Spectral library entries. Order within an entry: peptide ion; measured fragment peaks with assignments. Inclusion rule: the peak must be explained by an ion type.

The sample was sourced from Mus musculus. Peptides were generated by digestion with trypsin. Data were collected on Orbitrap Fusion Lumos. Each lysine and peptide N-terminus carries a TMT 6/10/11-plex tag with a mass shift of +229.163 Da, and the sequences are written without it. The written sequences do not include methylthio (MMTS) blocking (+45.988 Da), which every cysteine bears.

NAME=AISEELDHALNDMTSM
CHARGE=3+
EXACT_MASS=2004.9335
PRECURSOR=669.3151
m/z	height (%)	ion
102.055	12	imm. E
110.071	59	imm. H
181.108	5	int HA-CO
209.103	8	int HA
225.098	6	int DH-CO
229.118	4	int LD
230.170	32	cleaved tag
253.093	6	int DH
301.207	14	b1
324.129	6	int DHA
414.291	21	b2
437.213	5	int LDHA
473.328	4	a3
501.322	13	b3
553.786	9	b8-H2O 2+
562.792	69	b8 2+
589.305	7	b9-H2O 2+
598.310	49	b9 2+
602.369	7	a4
630.365	35	b4
654.853	18	b10 2+
655.353	22	b10 2+ iso1
711.874	17	b11 2+
731.411	5	a5
759.407	48	b5
760.881	5	b12-NH3 2+
769.387	29	b12 2+
769.888	44	b12 2+ iso1
872.490	13	b6
987.517	100	b7
Reliability: confident

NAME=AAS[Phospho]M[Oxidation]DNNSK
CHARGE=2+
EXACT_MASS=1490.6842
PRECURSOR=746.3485
m/z	height (%)	ion
230.170	35	cleaved tag
273.212	10	a1
301.207	13	b1
344.248	3	a2
372.244	8	b2
376.276	8	y1
441.265	10	b3-H3PO4
463.307	5	y2
577.351	3	y3
674.367	52	y4-NH3
691.393	12	y4
697.360	100	p-H3PO4 2+
703.328	3	b5-H3PO4
714.350	30	p-CH4SO 2+
737.347	2	p-H2O 2+
806.417	4	y5
889.456	7	y6-CH4SO
953.458	3	y6
1022.480	3	y7-H3PO4
Reliability: confident